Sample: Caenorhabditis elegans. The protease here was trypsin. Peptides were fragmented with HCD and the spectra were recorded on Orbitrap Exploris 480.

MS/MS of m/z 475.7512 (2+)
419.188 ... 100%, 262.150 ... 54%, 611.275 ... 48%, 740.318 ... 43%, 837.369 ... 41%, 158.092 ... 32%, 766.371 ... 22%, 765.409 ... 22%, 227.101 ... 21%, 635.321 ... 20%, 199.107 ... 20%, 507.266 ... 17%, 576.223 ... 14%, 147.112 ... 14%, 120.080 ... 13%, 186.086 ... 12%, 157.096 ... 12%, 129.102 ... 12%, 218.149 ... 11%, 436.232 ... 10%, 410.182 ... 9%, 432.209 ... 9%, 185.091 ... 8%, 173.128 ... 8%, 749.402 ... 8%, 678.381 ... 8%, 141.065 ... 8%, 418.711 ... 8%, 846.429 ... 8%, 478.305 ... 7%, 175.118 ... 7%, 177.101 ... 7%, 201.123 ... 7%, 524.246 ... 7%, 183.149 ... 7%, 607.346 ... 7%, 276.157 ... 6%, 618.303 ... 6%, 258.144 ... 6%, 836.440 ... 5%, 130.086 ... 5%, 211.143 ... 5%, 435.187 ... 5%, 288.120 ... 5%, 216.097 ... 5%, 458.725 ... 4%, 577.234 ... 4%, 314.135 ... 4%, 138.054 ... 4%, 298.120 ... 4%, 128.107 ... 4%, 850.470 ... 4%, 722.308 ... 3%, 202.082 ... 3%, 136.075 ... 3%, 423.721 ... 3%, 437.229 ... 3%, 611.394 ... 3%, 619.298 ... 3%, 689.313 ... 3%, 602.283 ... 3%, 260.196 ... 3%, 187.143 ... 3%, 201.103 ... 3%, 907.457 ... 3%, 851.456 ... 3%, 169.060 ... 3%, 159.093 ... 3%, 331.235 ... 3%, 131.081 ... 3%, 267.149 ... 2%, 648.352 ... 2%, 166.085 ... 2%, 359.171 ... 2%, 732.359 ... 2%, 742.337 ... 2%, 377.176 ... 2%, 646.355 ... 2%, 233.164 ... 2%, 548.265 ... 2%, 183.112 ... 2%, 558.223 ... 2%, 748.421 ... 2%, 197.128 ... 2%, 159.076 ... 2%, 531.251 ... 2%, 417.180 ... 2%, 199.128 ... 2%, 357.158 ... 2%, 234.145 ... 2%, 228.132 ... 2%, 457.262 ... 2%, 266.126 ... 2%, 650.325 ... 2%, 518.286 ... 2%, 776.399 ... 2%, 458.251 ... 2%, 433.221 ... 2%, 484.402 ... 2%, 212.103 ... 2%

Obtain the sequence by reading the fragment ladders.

The precursor at m/z 475.7512, charge 2+, has a neutral mass of 949.488 Da.

Series: y; read from: C-terminus; start: water plus a proton (19.018):
y1 147.112: +128.094 = K
y2 218.149: +71.037 = A
y3 331.235: +113.086 = L/I
y4 478.305: +147.070 = F
y5 607.346: +129.041 = E
y6 678.381: +71.035 = A
y7 765.409: +87.028 = S
y8 836.440: +71.031 = A
Last y ion to MH+: 114.06 = N

The assignment is NASAEFIAK, and calculation gives its mass as 949.487 Da. The masses do not tell L from I, so that choice is not read from the ladders.

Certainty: 0.99
Peaks accounted for: 158.092 [a_2+], 765.409 [y_7+], 147.112 [y_1+], 120.080 [imm F], 186.086 [b_2+], 129.102 [y_1-H2O+], 218.149 [y_2+], 678.381 [y_6+], 478.305 [y_4+], 201.123 [y_2-NH3+], 607.346 [y_5+], 836.440 [y_8+], 130.086 [y_1-NH3+], 169.060 [b_2-NH3+], 331.235 [y_3+]